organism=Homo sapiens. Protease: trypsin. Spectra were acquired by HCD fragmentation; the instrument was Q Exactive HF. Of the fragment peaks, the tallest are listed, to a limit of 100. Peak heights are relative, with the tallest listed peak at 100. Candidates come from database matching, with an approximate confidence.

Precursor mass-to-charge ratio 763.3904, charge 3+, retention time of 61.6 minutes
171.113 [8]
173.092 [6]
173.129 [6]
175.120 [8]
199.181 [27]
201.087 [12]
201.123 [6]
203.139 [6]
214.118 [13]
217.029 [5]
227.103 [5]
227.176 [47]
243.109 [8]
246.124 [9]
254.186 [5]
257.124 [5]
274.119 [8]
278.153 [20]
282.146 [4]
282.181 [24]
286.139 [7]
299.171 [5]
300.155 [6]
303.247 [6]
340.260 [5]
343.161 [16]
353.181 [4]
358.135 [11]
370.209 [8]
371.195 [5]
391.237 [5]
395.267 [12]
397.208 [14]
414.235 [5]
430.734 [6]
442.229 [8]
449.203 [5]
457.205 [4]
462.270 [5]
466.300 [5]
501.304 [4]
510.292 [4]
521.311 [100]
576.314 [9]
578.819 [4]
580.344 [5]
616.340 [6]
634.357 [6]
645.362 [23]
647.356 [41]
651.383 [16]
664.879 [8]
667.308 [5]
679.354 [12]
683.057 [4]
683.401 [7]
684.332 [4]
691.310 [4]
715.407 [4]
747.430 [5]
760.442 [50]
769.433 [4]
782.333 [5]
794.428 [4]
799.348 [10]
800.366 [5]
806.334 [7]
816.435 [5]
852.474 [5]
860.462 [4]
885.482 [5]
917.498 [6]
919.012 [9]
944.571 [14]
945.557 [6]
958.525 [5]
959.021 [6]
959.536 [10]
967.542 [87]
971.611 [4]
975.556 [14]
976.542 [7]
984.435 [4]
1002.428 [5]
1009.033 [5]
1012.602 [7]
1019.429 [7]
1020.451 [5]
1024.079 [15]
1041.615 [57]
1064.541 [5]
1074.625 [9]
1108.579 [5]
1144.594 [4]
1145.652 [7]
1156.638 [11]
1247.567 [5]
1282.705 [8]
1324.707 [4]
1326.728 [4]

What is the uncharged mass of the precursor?
Evaluating 3 × (m/z − 1.00728) gives 2287.149 Da.

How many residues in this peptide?
Length: 21 residues.

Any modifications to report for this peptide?
Yes, it has propionylation on K14.

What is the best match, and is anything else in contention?
AAAEVNQDYGLDPK[Propionyl]IANAIMK
Estimated probability: 90%

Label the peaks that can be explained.
214.118 (b_3+), 257.124 (ANA internal), 278.153 (y_2+), 282.146 (AEV-H2O internal), 286.139 (GLD internal), 299.171 (IAN internal), 300.155 (AEV internal), 343.161 (b_4+), 358.135 (NQD internal), 370.209 (IANA internal), 391.237 (y_3+), 395.267 (PK[Propionyl]I internal), 397.208 (DPK[Propionyl] internal), 414.235 (a_5+), 442.229 (b_5+), 449.203 (DYGL internal), 457.205 (VNQD internal), 462.270 (y_4+), 466.300 (PK[Propionyl]IA internal), 510.292 (LDPK[Propionyl] internal), 521.311 (y_9++), 576.314 (y_5+), 578.819 (y_10++), 580.344 (PK[Propionyl]IAN internal), 647.356 (y_6+), 651.383 (PK[Propionyl]IANA internal), 667.308 (b_7-NH3+), 684.332 (b_7+), 760.442 (y_7+), 782.333 (b_8-NH3+), 799.348 (b_8+), 944.571 (y_8+), 1002.428 (b_10-NH3+), 1019.429 (b_10+), 1041.615 (y_9+), 1064.541 (y_19-H2O++), 1156.638 (y_10+), 1247.567 (b_12+), 1326.728 (y_12+)

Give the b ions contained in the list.
b3, b4, b5, b7, b8, b10 and b12.

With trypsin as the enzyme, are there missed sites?
There are none.

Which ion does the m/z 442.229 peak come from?
That's b_5+ at m/z 442.229, in other words the first 5 residues (AAAEV), charge 1+.